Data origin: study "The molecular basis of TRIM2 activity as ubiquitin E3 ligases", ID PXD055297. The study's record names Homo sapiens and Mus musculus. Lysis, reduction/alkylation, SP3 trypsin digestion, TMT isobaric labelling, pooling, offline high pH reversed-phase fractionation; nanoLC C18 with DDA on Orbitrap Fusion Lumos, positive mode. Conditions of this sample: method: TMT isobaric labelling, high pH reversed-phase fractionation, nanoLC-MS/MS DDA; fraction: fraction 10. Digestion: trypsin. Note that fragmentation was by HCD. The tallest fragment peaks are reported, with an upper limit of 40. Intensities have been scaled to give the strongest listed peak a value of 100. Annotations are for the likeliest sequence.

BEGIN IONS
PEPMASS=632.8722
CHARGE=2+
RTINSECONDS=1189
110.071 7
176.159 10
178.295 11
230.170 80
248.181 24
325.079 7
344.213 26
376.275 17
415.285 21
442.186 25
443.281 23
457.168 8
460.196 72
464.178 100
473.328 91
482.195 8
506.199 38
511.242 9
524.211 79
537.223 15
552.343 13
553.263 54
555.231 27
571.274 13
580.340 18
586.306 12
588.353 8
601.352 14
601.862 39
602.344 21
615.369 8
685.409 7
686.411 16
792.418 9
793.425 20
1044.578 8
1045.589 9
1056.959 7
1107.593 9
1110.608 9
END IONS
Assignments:
m/z 473.328: y2
m/z 230.170: intact tag
m/z 344.213: b1
m/z 443.281: b2
m/z 415.285: a2
m/z 580.340: b3
m/z 376.275: y1
m/z 552.343: a3
m/z 792.418: b5
m/z 588.353: y3
m/z 110.071: immonium H
m/z 685.409: y4
Best candidate: (tmt)-NVHPDPK(tmt) (confident, 99%)
Modified residues: a TMT 6/10/11-plex tag on the N-terminus and a TMT 6/10/11-plex tag on K7; Molecular formula: C51[13C]8H95N13[15N]2O15; Precursor mass error: -3.4 ppm; Explained intensity: 32%; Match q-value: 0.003